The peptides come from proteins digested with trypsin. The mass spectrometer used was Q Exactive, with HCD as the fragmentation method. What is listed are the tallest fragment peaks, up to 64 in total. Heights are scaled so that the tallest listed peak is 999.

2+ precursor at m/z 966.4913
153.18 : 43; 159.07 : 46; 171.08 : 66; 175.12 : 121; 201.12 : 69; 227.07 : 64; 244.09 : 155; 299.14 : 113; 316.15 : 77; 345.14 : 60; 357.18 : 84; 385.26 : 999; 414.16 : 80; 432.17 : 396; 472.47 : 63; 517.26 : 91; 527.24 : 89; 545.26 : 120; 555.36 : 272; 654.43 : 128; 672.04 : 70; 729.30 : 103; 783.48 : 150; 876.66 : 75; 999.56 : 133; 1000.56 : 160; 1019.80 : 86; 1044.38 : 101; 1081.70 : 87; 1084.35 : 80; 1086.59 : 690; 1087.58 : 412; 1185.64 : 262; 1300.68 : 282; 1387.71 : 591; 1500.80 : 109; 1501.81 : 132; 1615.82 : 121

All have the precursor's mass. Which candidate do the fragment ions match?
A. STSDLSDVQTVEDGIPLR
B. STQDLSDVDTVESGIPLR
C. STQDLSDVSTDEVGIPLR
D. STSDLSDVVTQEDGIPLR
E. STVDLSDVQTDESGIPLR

It is C, STQDLSDVSTDEVGIPLR.

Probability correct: 99%
Annotation:
175.12 → y1
385.26 → y3
555.36 → y5
654.43 → y6
783.48 → y7
999.56 → y9
1086.59 → y10
1185.64 → y11
1300.68 → y12
1387.71 → y13
1500.80 → y14
1615.82 → y15
432.17 → b4
545.26 → b5
171.08 → b2-H2O
299.14 → b3-H2O
414.16 → b4-H2O
527.24 → b5-H2O
729.30 → b7-H2O
517.26 → a5
201.12 → int LS
244.09 → int QD
316.15 → int DLS
357.18 → int QDL
1000.56 → y9+i
1501.81 → y14+i